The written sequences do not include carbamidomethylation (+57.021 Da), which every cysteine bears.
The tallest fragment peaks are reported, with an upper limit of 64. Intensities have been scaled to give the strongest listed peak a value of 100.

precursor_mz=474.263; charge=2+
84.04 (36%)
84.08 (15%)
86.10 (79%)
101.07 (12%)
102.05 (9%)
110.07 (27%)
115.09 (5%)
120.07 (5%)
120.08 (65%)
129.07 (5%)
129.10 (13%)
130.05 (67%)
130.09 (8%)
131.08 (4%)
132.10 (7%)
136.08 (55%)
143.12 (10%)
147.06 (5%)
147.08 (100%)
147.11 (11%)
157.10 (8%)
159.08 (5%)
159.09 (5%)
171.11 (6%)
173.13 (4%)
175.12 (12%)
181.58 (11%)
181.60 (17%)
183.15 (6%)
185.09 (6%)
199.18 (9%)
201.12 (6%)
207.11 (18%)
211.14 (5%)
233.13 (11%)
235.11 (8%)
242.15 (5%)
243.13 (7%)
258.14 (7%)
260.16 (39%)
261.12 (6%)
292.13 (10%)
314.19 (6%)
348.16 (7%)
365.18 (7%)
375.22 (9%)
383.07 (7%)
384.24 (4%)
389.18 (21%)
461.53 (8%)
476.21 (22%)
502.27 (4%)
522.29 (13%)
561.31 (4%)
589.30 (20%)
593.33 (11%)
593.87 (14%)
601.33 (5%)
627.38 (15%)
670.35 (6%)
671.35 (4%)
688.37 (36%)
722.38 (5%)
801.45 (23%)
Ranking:
#1 SPYQLVLQ (0.99)
Chemical formula: C44H70N10O13
Monoisotopic mass: 946.5124 Da
Cleavages seen: 6 of 7
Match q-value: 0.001
Organism: Homo sapiens
Observed mass: 946.511 Da
Termini: one end was not made by the enzyme
Residues whose order the peaks leave open: S1-P2
Assigned peaks:
147.08 y1+
260.16 y2+
185.09 b2+
348.16 b3+
476.21 b4+
589.30 b5+
688.37 b6+
801.45 b7+
129.07 y1-H2O+
130.05 y1-NH3+
242.15 y2-H2O+
243.13 y2-NH3+
670.35 b6-H2O+
671.35 b6-NH3+
157.10 a2+
233.13 internal PY-CO
261.12 internal PY
292.13 internal YQ
389.18 internal PYQ
502.27 internal PYQL
601.33 internal PYQLV
84.04 imm Q-NH3
86.10 imm L/I
101.07 imm Q
136.08 imm Y

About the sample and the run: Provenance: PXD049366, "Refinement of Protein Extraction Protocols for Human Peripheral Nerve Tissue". Source species: Homo sapiens. Sample details: material: sural nerve tissue, fresh frozen; extract: RIPA buffer then 8 M urea, Bullet Blender; dose: 4700 µg tissue. The proteins were cleaved with trypsin. Fragmentation was carried out by HCD, with Orbitrap Eclipse as the instrument.